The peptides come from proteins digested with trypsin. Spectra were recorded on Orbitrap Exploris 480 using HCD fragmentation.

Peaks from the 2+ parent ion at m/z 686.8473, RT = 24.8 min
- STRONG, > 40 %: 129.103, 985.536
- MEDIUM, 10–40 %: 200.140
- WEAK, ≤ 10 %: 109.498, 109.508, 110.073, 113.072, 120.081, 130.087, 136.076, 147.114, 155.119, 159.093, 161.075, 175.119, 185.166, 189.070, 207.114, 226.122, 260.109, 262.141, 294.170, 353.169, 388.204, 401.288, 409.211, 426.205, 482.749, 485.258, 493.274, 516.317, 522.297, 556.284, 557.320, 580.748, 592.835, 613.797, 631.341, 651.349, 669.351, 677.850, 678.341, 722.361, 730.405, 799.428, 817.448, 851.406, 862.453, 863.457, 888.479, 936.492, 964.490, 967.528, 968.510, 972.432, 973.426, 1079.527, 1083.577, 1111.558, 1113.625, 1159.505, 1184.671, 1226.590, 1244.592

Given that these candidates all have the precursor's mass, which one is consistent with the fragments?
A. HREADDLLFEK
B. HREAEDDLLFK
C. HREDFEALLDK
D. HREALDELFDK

HREALDELFDK (D). Ion types: b and y; matched: 5 for A, 5 for B, 8 for C and 15 for D.

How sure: confident
Annotation: 129.103: y1-H2O, 964.490: b8, 120.081: imm(F), 851.406: b7, 262.141: y2, 722.361: b6, 147.114: y1, 1226.590: b10, 1111.558: b9, 613.797: b10++, 426.205: b7++, 409.211: y3, 482.749: b8++, 677.850: precursor-H2O++, 678.341: precursor-NH3++, 556.284: b9++, 522.297: y4, 130.087: y1-NH3, 110.073: imm(H), 936.492: a8, 294.170: b2, 1079.527: y9, 353.169: b6-NH3++